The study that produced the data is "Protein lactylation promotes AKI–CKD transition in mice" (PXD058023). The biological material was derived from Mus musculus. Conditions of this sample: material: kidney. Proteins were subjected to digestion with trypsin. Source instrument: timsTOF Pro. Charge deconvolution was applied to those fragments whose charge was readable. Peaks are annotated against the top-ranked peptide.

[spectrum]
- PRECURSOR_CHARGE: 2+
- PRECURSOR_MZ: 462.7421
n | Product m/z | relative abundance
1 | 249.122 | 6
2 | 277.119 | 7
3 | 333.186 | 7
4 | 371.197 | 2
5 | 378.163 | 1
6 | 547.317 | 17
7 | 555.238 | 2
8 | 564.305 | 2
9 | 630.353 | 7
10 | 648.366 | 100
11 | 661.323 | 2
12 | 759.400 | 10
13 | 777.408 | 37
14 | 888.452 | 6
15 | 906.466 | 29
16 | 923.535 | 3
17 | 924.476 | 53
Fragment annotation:
* 333.186 = y_3+
* 547.317 = y_4+
* 648.366 = y_5+
* 777.408 = y_6+
* 277.119 = b_2+
* 378.163 = b_3+
* 630.353 = y_5-H2O+
* 759.400 = y_6-H2O+
* 661.323 = b_5-H2O+
* 249.122 = a_2+
* 924.476 = p+
Best match: FETK[hydroxyisobutyryl]SAR
Estimated confidence: very likely
Formula: C40H65N11O14
Calculated monoisotopic mass: 923.4712 Da
Explained intensity: 85%
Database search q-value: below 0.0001
From protein: Coatomer subunit alpha (Copa, Q8CIE6)
Protein's organism: Mus musculus
Measured neutral mass: 923.470 Da
Residues the ladder does not order: S5-R7